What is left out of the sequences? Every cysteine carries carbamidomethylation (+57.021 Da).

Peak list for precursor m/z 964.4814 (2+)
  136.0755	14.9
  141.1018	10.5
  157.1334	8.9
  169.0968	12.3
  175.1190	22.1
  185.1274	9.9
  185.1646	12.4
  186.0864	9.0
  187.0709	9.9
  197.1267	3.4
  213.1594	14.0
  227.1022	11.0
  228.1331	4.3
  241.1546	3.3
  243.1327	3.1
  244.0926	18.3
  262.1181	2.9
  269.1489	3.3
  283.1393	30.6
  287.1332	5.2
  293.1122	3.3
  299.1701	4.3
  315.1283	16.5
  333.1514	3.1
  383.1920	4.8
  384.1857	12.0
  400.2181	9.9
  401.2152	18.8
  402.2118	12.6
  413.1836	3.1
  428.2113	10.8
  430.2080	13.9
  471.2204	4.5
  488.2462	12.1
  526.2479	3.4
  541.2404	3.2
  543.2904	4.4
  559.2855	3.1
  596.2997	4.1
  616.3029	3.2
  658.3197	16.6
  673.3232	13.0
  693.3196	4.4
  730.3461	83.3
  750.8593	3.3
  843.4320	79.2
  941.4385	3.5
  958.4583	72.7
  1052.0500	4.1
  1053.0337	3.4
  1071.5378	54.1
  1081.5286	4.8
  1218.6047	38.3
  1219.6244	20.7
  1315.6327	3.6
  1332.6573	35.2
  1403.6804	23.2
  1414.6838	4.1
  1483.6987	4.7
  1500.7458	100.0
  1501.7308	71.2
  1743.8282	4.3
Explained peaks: 175.1190 y1+, 401.2152 y3+, 488.2462 y4+, 559.2855 y5+, 616.3029 y6+, 673.3232 y7+, 730.3461 y8+, 843.4320 y9+, 958.4583 y10+, 1071.5378 y11+, 1218.6047 y12+, 1332.6573 y13+, 1403.6804 y14+, 1500.7458 y15+, 1743.8282 y18+, 185.1274 b2+, 299.1701 b4+, 428.2113 b5+, 596.2997 b7+, 287.1332 y2-NH3+, 384.1857 y3-NH3+, 471.2204 y4-NH3+, 941.4385 y10-NH3+, 1315.6327 y13-NH3+, 658.3197 y13-NH3++, 1483.6987 y15-NH3+, 693.3196 b8-NH3+, 157.1334 a2+, 400.2181 a5+, 141.1018 int(PA-CO), 169.0968 int(PA), 186.0864 int(AN), 187.0709 int(GE), 227.1022 int(EP), 228.1331 int(IGG), 244.0926 int(GGE), 262.1181 int(NF), 283.1393 int(PAN), 315.1283 int(AGGE), 430.2080 int(PANF), 543.2904 int(PANFL)
Proposed peptide: LAGGEPANFLDIGGGASPER (confidence 99%)
Modifications: none
Precursor mass error: +2.4 ppm
Matched intensity: 80%
Backbone bonds with an ion: 16 of 19
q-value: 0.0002

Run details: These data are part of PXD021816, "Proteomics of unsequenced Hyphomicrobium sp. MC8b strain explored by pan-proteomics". The analysed material came from Hyphomicrobium sp. MC8b. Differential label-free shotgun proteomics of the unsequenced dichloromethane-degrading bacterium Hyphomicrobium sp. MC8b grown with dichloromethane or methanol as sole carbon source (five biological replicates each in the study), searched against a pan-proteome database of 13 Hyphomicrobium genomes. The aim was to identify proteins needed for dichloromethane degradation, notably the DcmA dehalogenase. The sample: strain: MC8b; material: cells; medium: mineral minimal medium; time: exponential phase; genome: PRJEB40967. Proteins were digested with trypsin. The experiment used Q Exactive HF as its mass spectrometer.